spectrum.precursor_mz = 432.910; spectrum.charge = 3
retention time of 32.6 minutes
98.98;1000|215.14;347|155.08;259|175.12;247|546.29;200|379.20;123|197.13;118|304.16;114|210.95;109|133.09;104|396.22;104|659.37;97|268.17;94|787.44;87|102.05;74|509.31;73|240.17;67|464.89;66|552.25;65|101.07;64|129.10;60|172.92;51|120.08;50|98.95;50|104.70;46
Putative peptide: ELPGIQLLEER (possible, 50%); ELPGLQLLEER (possible, 50%)
Observed mass: 1295.708 Da
Labelled peaks (top candidate):
101.07	Imm-Q
102.05	a1
175.12	y1
215.14	a2
268.17	internal-LPG
304.16	y2
379.20	b4-H2O
396.22	internal-PGIQ
509.31	internal-PGIQL
546.29	y4
659.37	y5
787.44	y6

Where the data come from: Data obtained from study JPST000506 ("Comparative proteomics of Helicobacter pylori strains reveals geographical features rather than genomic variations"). Recorded for this sample: organism: Helicobacter pylori. Protease: trypsin.